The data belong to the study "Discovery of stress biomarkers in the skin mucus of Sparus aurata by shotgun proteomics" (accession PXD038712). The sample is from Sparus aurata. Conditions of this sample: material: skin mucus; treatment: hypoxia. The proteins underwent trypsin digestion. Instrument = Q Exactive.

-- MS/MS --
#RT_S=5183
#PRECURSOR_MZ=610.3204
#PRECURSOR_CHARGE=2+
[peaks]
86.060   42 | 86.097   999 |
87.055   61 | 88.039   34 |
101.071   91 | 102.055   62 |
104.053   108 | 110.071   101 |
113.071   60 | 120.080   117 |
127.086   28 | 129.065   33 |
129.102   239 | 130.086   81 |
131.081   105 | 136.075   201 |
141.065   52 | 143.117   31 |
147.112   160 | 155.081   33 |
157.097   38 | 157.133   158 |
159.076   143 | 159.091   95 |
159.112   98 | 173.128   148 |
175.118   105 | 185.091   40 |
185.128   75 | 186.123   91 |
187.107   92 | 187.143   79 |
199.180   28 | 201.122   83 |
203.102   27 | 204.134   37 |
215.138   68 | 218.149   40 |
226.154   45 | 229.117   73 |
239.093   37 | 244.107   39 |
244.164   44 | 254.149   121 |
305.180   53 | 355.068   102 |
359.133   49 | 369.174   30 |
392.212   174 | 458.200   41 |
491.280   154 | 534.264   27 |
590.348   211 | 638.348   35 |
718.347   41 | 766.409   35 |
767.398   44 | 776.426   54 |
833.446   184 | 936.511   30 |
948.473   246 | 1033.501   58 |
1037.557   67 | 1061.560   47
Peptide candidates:
1. GTLDGWVVSSAK - 0.99
Formula: C54H86N14O18
Calculated mass: 1218.6245 Da
Precursor mass error: +1.5 ppm
Matched intensity: 63%
Bonds covered: 10 of 11
Source protein: Calnexin (CANX, A0A671UDM8)
Residues: 98-109
Species: Sparus aurata
Fragment annotation:
ion	m/z
imm L/I	86.097
imm D	88.039
y1-H2O	129.102
y1-NH3	130.086
a2	131.081
b2-H2O	141.065
y1	147.112
b2	159.076
imm W	159.091
int. VS-CO	159.112
int. VS	187.107
int. TL-CO	187.143
y2-NH3	201.122
int. TL	215.138
y2	218.149
int. LD	229.117
int. GW	244.107
a3	244.164
b3-H2O	254.149
y3	305.180
int. DGW	359.133
b4-H2O	369.174
y4	392.212
int. DGWV	458.200
y5	491.280
y6	590.348
y7	776.426
y8	833.446
y9	948.473
y10	1061.560